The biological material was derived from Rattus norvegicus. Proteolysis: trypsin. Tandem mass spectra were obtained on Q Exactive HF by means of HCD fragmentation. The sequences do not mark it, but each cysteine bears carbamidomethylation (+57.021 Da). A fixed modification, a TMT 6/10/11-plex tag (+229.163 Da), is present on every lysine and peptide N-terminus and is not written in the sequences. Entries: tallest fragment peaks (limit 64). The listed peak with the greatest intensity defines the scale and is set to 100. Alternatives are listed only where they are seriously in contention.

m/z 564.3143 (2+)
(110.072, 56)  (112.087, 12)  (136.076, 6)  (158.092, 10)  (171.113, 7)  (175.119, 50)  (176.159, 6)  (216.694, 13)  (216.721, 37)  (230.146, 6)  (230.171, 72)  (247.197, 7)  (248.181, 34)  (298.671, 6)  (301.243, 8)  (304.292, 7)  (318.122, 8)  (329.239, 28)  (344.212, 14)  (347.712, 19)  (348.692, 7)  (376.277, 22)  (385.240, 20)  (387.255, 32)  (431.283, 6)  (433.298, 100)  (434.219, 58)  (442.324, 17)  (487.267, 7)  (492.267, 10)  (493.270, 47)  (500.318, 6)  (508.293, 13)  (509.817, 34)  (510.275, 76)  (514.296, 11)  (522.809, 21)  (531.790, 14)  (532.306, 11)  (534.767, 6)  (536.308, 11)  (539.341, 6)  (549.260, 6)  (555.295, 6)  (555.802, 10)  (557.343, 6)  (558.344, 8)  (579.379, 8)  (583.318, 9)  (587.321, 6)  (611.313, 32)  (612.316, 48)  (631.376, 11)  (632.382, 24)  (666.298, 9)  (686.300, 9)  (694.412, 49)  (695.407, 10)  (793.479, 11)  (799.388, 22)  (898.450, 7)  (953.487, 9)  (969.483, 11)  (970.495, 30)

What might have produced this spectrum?
- VIHDVCR (confidence 0.99)

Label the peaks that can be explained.
Imm-H = 110.072 | Imm-R-NH3 = 112.087 | y1-NH3 = 158.092 | y1 = 175.119 | tag ion = 230.171 | a1 = 301.243 | y2-NH3 = 318.122 | b1 = 329.239 | b4^2+ = 347.712 | y3 = 434.219 | b2 = 442.324 | precursor-NH3^2+ = 555.802 | b3 = 579.379 | y5 = 686.300 | b4 = 694.412 | b5 = 793.479 | y6 = 799.388